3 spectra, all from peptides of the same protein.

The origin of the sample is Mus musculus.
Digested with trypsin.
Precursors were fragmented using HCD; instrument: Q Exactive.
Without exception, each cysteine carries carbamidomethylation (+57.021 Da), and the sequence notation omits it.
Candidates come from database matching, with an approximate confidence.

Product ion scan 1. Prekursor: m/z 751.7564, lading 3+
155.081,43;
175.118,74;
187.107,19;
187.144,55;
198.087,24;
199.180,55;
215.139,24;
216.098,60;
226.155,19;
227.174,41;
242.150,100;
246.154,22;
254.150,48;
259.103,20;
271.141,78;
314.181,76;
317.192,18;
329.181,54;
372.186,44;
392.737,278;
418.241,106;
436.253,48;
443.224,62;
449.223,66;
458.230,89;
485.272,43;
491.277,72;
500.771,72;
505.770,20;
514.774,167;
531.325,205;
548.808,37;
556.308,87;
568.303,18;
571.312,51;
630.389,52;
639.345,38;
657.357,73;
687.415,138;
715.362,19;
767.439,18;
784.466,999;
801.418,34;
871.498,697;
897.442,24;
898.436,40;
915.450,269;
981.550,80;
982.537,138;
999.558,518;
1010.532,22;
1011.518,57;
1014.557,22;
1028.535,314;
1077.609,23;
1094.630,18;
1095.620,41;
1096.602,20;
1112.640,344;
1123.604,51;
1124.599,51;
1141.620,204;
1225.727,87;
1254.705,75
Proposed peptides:
- AK(+114.04)ELTGSNLLLQSPGVLTAAR (99%)
Assigned peaks: y8 = 784.466, y9 = 871.498, y10 = 999.558, y11 = 1112.640, b9 = 1028.535, y8^2+ = 392.737, b8 = 915.450, y5 = 531.325, b10 = 1141.620, b9^2+ = 514.774, y10-NH3 = 982.537, y7 = 687.415, y4 = 418.241, internal LQ = 242.150, b8^2+ = 458.230, y12 = 1225.727, b4 = 556.308, y10-H2O = 981.550, b2 = 314.181, b11 = 1254.705, y1 = 175.118, b5 = 657.357, y10-H2O^2+ = 491.277, b8-H2O^2+ = 449.223, b3 = 443.224, internal QS = 216.098, b9-NH3 = 1011.518, internal LL-CO = 199.180, internal LT-CO = 187.144, b5^2+ = 329.181, y6 = 630.389, b10-H2O = 1123.604, b10-NH3 = 1124.599, b10^2+ = 571.312, y9^2+ = 436.253, internal PGV = 254.150, internal K(+114.04)E = 372.186, internal PG = 155.081, internal K(+114.04)EL = 485.272, internal LL = 227.174, y11-NH3 = 1095.620, b5-H2O = 639.345, internal LT = 215.139, b8-H2O = 897.442, internal QS-H2O = 198.087, y2 = 246.154, b9-H2O = 1010.532, b9-H2O^2+ = 505.770, internal GSN = 259.103, y11-H2O = 1094.630, y8-NH3 = 767.439, y3 = 317.192

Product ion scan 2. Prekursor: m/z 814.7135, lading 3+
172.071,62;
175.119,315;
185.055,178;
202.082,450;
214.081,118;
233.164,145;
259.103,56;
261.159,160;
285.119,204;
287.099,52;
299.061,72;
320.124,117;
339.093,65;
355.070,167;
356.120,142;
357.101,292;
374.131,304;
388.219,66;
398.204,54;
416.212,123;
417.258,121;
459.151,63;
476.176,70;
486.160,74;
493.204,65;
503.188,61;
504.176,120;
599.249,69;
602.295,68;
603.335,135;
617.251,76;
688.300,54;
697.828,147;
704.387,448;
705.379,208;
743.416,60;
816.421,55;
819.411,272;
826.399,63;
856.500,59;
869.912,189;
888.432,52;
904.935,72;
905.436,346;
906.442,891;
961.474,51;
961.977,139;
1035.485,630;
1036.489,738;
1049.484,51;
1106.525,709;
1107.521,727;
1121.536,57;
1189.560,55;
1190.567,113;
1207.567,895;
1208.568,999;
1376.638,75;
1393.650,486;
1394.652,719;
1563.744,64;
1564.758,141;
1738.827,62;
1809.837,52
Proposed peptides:
- SNGDFLASSGLWTAESDTWK(+114.04)R (99%)
Assigned peaks: y9 isotope = 1208.568, y9 = 1207.567, y6 = 906.442, y7 isotope = 1036.489, y8 isotope = 1107.521, y10 isotope = 1394.652, y8 = 1106.525, y7 = 1035.485, y10 = 1393.650, b2 = 202.082, y4 = 704.387, y1 = 175.119, b4 = 374.131, b4-NH3 = 357.101, y5 = 819.411, b2-NH3 = 185.055, internal FL = 261.159, internal FL-CO = 233.164, b4-H2O = 356.120, y3 = 603.335, y2 = 417.258, b5-NH3 = 504.176, internal GDF = 320.124, b6-NH3 = 617.251, y15^2+ = 904.935, y12 = 1563.744, internal NG = 172.071, b5-H2O = 503.188, b3 = 259.103, y9-H2O = 1189.560, b7-NH3 = 688.300, y6-H2O = 888.432, internal NGD = 287.099, b11 = 1049.484, y16^2+ = 961.474

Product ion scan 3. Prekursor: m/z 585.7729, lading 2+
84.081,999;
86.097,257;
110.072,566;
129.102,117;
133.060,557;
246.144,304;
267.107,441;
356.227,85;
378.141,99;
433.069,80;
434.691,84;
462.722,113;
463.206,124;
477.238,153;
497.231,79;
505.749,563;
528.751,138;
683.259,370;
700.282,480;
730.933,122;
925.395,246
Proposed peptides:
- HEEGTEK(+114.04)LN (99%)
Assigned peaks: Imm-H = 110.072, y1 = 133.060, b2 = 267.107, b6 = 683.259, y2 = 246.144, Imm-L/I = 86.097, b7 = 925.395, b7^2+ = 463.206, b3-H2O = 378.141, internal K(+114.04)L = 356.227

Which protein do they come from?
Protein EVI2A (Evi2a, P20934).

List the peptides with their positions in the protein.
SNGDFLASSGLWTAESDTWKR (170-190), AKELTGSNLLLQSPGVLTAAR (191-211), HEEGTEKLN (215-223).

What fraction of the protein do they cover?
51 of the 223 residues, or 23%.